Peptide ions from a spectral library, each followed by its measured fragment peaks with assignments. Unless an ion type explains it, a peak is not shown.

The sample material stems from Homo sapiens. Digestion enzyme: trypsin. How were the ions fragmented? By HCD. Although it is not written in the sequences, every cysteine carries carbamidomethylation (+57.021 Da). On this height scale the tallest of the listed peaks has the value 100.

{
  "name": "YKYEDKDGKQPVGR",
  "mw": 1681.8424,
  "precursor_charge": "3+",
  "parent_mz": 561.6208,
  "mz_array": [136.076, 175.119, 214.634, 232.140, 244.129, 275.139, 292.166, 371.221, 428.261, 455.226, 492.784, 507.266, 539.295, 550.296, 555.949, 556.323, 605.816, 614.818, 619.295, 628.302, 687.342, 687.839, 696.348, 741.437, 760.395, 856.461],
  "intensity_array": [27, 11, 8, 6, 6, 6, 20, 7, 64, 6, 13, 15, 7, 15, 7, 19, 8, 15, 5, 7, 7, 7, 100, 14, 8, 12],
  "ion": ["Y immonium", "y1", "y4^2+", "y2", "int. DK", "b2-NH3", "b2", "y7^2+", "y4", "b3", "y9^2+", "y13^3+", "y5-NH3", "y10^2+", "precursor-NH3^3+", "y5", "y11-H2O^2+", "y11^2+", "b10-H2O^2+", "b10^2+", "y12-H2O^2+", "y12-NH3^2+", "y12^2+", "y7", "y13^2+", "y8"]
}
Est. probability: 99%

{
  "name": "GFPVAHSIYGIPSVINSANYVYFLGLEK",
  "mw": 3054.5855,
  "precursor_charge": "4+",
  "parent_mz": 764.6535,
  "mz_array": [120.081, 136.076, 147.113, 167.081, 177.102, 185.092, 258.145, 266.150, 273.120, 276.156, 283.144, 284.161, 311.138, 318.181, 377.182, 389.238, 397.243, 405.225, 446.260, 511.288, 559.345, 598.319, 609.317, 696.346, 706.413, 791.417, 809.425, 869.476, 968.545, 972.496, 1029.515, 1114.604, 1131.611, 1142.599, 1245.652, 1316.692, 1517.761],
  "intensity_array": [43, 68, 6, 19, 33, 14, 11, 23, 5, 10, 10, 24, 7, 6, 7, 9, 13, 7, 41, 11, 34, 8, 7, 9, 38, 6, 8, 100, 34, 9, 44, 9, 15, 55, 18, 8, 10],
  "ion": ["F immonium", "Y immonium", "y1", "int. PS-H2O", "a2", "int. PS", "y2-H2O", "int. PSV-H2O", "int. NSA", "y2", "int. YF-CO", "int. PSV", "int. YF", "int. FLG", "int. NYV", "y3", "int. IPSV", "int. PVAH", "y4", "int. PSVIN", "y5", "int. PSVINS", "b6", "b7", "y6", "b8-H2O", "b8", "y7", "y8", "b9", "b10", "a11", "y9", "b11", "y10", "y11", "y13"]
}
Est. probability: 99%

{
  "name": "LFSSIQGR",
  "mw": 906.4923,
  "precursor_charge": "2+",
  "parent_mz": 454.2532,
  "mz_array": [120.081, 158.092, 175.119, 207.112, 232.140, 233.165, 235.107, 242.150, 261.160, 315.171, 330.181, 343.172, 348.191, 360.199, 388.705, 416.214, 473.283, 560.314, 629.338, 647.347, 776.402, 794.415],
  "intensity_array": [40, 2, 5, 1, 3, 37, 2, 2, 9, 1, 1, 3, 1, 7, 2, 1, 8, 15, 4, 100, 6, 19],
  "ion": ["F immonium", "y1-NH3", "y1", "int. FS-CO", "y2", "a2", "int. FS", "int. IQ", "b2", "y6-H2O^2+", "b3-H2O", "y3-NH3", "b3", "y3", "y7-H2O^2+", "int. SSIQ", "y4", "y5", "y6-H2O", "y6", "y7-H2O", "y7"]
}
Est. probability: 99%

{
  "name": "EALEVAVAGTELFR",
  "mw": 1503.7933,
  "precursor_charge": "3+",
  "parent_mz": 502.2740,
  "mz_array": [143.118, 171.113, 173.092, 175.119, 183.077, 201.087, 201.124, 215.140, 229.120, 243.134, 270.182, 282.145, 296.161, 300.156, 305.162, 314.173, 322.188, 324.181, 342.203, 352.691, 353.184, 388.208, 413.241, 425.202, 435.272, 437.744, 443.215, 524.272, 542.284, 564.315, 585.322, 595.309, 613.320, 665.362, 694.378, 704.373, 712.389, 722.384, 775.411, 793.421, 874.480, 892.489, 945.519, 963.535],
  "intensity_array": [21, 28, 11, 18, 8, 15, 7, 5, 7, 26, 5, 6, 20, 13, 6, 10, 14, 7, 9, 18, 6, 20, 9, 25, 41, 8, 10, 21, 11, 38, 7, 16, 36, 24, 5, 29, 11, 100, 58, 86, 12, 12, 10, 5],
  "ion": ["int. VA-CO", "int. VA", "a2", "y1", "b2-H2O", "b2", "int. EV-CO", "int. LE-CO", "int. EV", "int. LE", "int. VAV", "int. EVA-H2O", "b3-H2O", "int. EVA", "y2-NH3", "b3", "y2", "y5-H2O^2+", "int. LEV", "y6-H2O^2+", "y6-NH3^2+", "y7-H2O^2+", "int. ALEV", "b4-H2O", "y3", "y8-H2O^2+", "b4", "b5-H2O", "b5", "y4", "a6", "b6-H2O", "b6", "y5", "b7-H2O", "y6-H2O", "b7", "y6", "y7-H2O", "y7", "y8-H2O", "y8", "y9-H2O", "y9"]
}
Est. probability: 99%

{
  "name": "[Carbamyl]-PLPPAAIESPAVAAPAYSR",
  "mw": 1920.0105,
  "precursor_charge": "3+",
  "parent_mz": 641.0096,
  "mz_array": [226.154, 240.133, 242.147, 254.149, 256.127, 266.149, 268.165, 297.155, 311.169, 332.674, 337.186, 339.200, 351.200, 353.216, 417.720, 425.212, 450.270, 496.249, 501.770, 569.290, 576.277, 579.312, 590.328, 593.302, 664.339, 666.343, 735.376, 785.914, 786.416, 825.434, 834.437, 905.484, 1002.534, 1089.565, 1218.610, 1331.698],
  "intensity_array": [15, 5, 2, 20, 2, 6, 3, 13, 2, 2, 14, 2, 2, 2, 5, 3, 12, 5, 5, 3, 3, 14, 4, 72, 29, 17, 42, 2, 3, 2, 100, 9, 21, 9, 8, 4],
  "ion": ["a2", "int. PAA", "int. AVA", "b2", "int. SPA", "int. PPA", "int. PAV", "y5^2+", "int. AAPA", "y6^2+", "int. PPAA", "int. PAVA", "b3", "int. PAAI", "y8^2+", "y3", "int. PPAAI", "y4", "y10^2+", "int. PAAIES", "y5-NH3", "int. PPAAIE", "b6", "y5", "y6", "y13^2+", "y7", "y16^2+", "y16^2+ isotope", "y17-H2O^2+", "y8", "y9", "y10", "y11", "y12", "y13"]
}
Est. probability: 99%

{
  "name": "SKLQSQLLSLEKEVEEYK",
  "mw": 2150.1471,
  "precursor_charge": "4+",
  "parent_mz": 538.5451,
  "mz_array": [101.072, 102.056, 129.102, 130.087, 136.076, 147.113, 216.134, 310.176, 421.209, 439.217, 518.251, 568.257, 583.800, 627.316, 667.331, 672.367, 683.861, 785.454, 796.373, 924.469, 1053.514],
  "intensity_array": [12, 22, 100, 23, 74, 32, 12, 30, 7, 6, 7, 8, 8, 23, 10, 12, 11, 9, 16, 15, 13],
  "ion": ["Q immonium", "E immonium", "y1-H2O", "y1-NH3", "Y immonium", "y1", "b2", "y2", "y3-H2O", "y3", "y8-H2O^2+", "y4", "y9^2+", "y10^2+", "y5", "b6", "y11^2+", "b7", "y6", "y7", "y8"]
}
Est. probability: 99%